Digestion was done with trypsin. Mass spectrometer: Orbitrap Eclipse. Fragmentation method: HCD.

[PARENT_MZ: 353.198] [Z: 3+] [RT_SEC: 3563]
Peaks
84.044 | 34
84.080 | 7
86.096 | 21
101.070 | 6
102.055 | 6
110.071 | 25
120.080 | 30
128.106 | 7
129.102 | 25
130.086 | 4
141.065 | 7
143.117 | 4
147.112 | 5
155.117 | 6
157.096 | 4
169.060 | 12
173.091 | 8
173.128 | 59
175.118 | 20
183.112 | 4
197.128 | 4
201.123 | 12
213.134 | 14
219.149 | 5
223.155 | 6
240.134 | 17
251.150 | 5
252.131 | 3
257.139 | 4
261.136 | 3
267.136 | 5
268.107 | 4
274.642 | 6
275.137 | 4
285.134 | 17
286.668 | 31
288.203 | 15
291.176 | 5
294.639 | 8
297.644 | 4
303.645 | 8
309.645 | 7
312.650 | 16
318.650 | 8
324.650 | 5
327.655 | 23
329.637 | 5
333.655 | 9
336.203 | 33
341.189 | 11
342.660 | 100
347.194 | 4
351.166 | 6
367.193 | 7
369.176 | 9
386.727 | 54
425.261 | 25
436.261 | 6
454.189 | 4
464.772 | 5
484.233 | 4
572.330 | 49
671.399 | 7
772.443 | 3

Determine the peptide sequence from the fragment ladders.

The neutral mass is 1056.572 Da for the 3+ precursor at m/z 353.198.

From the C-terminus, the y series, with water plus one proton (19.018) as its origin:
y1 175.118: +156.100 = R
y2 288.203: +113.085 = L/I
y3 425.261: +137.058 = H
y4 572.330: +147.069 = F
y5 671.399: +99.069 = V
y6 772.443: +101.044 = T
Delta mass, final y ion to intact peptide (MH+): 285.14 = a gap that could be E + R, or V + W

Putting the steps together: [285.14 Da]TVFHLR. This is not a full sequence. I and L are not distinguished.

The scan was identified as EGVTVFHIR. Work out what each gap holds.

285.14 = EGV (calculated 285.132)
Its calculated mass is 1056.572 Da, and the precursor gives 1056.572.

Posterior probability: 0.99
Ions assigned:
84.044 → immonium E-H2O
86.096 → immonium L/I
102.055 → a1+
110.071 → immonium H
120.080 → immonium F
129.102 → int(GV-CO)
157.096 → int(GV)
169.060 → b2-H2O+
173.128 → int(VT-CO)
175.118 → y1+
183.112 → int(VT-H2O)
201.123 → int(VT)
213.134 → y3++
223.155 → int(HI-CO)
251.150 → int(HI)
257.139 → int(FH-CO)
285.134 → int(FH)
286.668 → y4++
288.203 → y2+
291.176 → y7+++
336.203 → y5++
347.194 → p-H2O+++
369.176 → b4-H2O+
386.727 → y6++
425.261 → y3+
436.261 → y7++
464.772 → y8++
572.330 → y4+
671.399 → y5+
772.443 → y6+